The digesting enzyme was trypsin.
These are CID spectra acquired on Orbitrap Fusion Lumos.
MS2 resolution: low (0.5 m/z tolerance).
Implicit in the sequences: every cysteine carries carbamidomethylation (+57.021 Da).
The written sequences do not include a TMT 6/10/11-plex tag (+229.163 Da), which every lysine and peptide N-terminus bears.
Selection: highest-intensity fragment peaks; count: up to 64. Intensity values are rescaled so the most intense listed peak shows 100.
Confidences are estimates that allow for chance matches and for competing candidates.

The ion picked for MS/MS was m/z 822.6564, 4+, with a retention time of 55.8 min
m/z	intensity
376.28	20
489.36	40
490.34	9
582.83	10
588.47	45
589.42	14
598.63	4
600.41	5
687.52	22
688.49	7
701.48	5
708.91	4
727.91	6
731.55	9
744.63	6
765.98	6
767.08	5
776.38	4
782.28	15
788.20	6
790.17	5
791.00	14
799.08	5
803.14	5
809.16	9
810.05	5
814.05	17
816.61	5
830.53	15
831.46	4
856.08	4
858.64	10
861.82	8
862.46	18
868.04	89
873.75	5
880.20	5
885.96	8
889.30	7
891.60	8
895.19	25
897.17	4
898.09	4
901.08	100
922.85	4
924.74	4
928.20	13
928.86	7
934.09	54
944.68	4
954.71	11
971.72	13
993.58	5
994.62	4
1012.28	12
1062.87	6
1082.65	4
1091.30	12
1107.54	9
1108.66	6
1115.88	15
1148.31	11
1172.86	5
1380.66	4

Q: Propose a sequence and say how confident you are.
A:
  EQLTEYNGTDNCTAHEHNQEVVLK, probability 99%

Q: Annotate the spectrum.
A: 376.28 [y1+ +K], 489.36 [y2+ +L], 588.47 [y3+ +V], 687.52 [y4+ +V], 816.61 [y5+ +E], 944.68 [y6+ +Q], 731.55 [y10++], 954.71 [y14++], 1012.28 [y15++ +D], 1091.30 [y17++ +GT], 1148.31 [y18++ +N], 600.41 [b3+ +EQL], 701.48 [b4+ +T], 830.53 [b5+ +E], 993.58 [b6+ +Y], 1107.54 [b7+ +N], 582.83 [b8++ +G], 1380.66 [b10+ +TD], 1115.88 [b17++], 782.28 [b18+++ +N], 868.04 [b20+++ +QE], 901.08 [b21+++ +V], 934.09 [b22+++ +V], 490.34 [y2+ M+1], 589.42 [y3+ M+1], 688.49 [y4+ M+1], 831.46 [b5+ M+1], 994.62 [b6+ M+1], 1108.66 [b7+ M+1]

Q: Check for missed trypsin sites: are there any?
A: No.

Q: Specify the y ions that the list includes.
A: y1, y2, y3, y4, y5, y6, y10, y14, y15, y17 and y18.

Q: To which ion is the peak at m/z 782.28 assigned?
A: m/z 782.28 is assigned as b18+++, that is, the first 18 residues (EQLTEYNGTDNCTAHEHN), charge 3+.